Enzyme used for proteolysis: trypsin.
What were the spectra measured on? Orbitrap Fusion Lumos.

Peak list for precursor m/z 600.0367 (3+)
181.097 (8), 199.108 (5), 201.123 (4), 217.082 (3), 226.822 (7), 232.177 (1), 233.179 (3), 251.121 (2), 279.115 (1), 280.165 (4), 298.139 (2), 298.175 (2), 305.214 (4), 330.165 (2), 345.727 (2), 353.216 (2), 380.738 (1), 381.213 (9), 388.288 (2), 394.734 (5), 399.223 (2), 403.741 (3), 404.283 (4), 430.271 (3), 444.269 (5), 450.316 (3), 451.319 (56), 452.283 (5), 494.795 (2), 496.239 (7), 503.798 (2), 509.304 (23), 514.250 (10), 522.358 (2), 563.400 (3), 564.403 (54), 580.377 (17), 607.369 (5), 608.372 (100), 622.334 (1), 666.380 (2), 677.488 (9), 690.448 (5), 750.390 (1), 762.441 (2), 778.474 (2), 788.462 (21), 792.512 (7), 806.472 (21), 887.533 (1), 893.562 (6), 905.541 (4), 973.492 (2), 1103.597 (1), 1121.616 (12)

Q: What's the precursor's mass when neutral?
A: The calculation (m/z − 1.00728) × 3 returns 1797.088 Da.

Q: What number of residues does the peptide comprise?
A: 11 residues long.

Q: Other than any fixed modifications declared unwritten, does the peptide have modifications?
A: Yes. To be listed: a TMTpro tag on the N-terminus and a TMTpro tag on K11.

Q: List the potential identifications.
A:
#1 (tmtpro)-FGVPTVTDIIK(tmtpro), secure, 99%

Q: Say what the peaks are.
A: 181.097 (int(PT-H2O)); 199.108 (int(PT)); 201.123 (int(TV)); 217.082 (int(TD)); 280.165 (int(VPT-H2O)); 298.175 (int(VPT)); 305.214 (tag ion); 330.165 (int(TDI)); 399.223 (int(PTVT)); 451.319 (y1); 452.283 (b1); 509.304 (b2); 514.250 (int(PTVTD)); 564.403 (y2); 580.377 (a3); 608.372 (b3); 677.488 (y3); 778.474 (a5); 788.462 (b5-H2O); 792.512 (y4); 806.472 (b5); 887.533 (b6-H2O); 893.562 (y5); 905.541 (b6); 1103.597 (b8-H2O); 1121.616 (b8)